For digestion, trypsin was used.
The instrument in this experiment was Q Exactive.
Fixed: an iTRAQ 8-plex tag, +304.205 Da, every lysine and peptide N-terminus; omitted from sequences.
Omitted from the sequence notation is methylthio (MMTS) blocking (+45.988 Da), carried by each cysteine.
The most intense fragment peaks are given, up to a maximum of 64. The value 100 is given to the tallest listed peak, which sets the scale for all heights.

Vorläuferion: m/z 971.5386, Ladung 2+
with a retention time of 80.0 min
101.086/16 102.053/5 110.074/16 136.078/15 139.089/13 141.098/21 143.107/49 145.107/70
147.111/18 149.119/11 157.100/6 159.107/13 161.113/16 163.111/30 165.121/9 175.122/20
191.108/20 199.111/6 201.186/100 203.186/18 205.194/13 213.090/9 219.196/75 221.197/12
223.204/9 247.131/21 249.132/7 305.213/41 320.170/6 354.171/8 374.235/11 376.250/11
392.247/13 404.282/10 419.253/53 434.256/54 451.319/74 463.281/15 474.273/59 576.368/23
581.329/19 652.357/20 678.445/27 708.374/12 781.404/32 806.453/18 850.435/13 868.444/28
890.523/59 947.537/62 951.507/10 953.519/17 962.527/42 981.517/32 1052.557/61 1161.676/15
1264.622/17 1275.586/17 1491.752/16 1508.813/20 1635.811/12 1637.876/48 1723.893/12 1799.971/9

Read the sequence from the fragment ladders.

The precursor appears at m/z 971.5386 with charge 2+; its neutral mass is 1941.063 Da.

y ions read from the C-terminal end; the starting point is water plus a proton (19.018):
y1 451.319: +432.301 = K(+304.21)
y3 678.445: +227.126 = tentatively A + R, or L/I + N, or Q + V, order unknown
y5 890.523: +212.078 = tentatively D + P, order unknown
y? 1161.676: +271.153 = an unresolved gap
y? 1508.813: +347.137 = an unresolved gap
How far from the last y ion to MH+? 433.26 = E with the terminal +304.21

From the N-terminus, the b series, with one proton (1.007) as its origin:
b1 434.256: +433.249 = E with the terminal +304.21
b2 581.329: +147.073 = F
b3 652.357: +71.028 = A
b4 781.404: +129.047 = E
b5 868.444: +87.040 = S
b6 981.517: +113.073 = L/I
b7 1052.557: +71.040 = A
b9 1264.622: +212.065 = tentatively D + P, order unknown
b11 1491.752: +227.130 = tentatively A + R, or L/I + N, or Q + V, order unknown
How far from the last b ion to MH+ minus water? 432.31 = K(+304.21)

So far the sequence reads EFAESLA<gap 212.065><gap 227.130>K, with masses in place of the unread parts. L stands for leucine or isoleucine, which have the same mass.

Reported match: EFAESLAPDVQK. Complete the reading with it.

212.065: PD, 212.080 by calculation
227.130: VQ, 227.127 by calculation
Calculated mass 1941.067 Da; observed 1941.063 Da.

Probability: 99%
Marked peaks: y1 (451.319), y3 (678.445), y5 (890.523), y8 (1161.676), y11 (1508.813), b1 (434.256), b2 (581.329), b3 (652.357), b4 (781.404), b5 (868.444), b6 (981.517), b7 (1052.557), b9 (1264.622), b11 (1491.752), b5-18 (850.435), a6 (953.519), p-18^2+ (962.527), cleaved tag (305.213)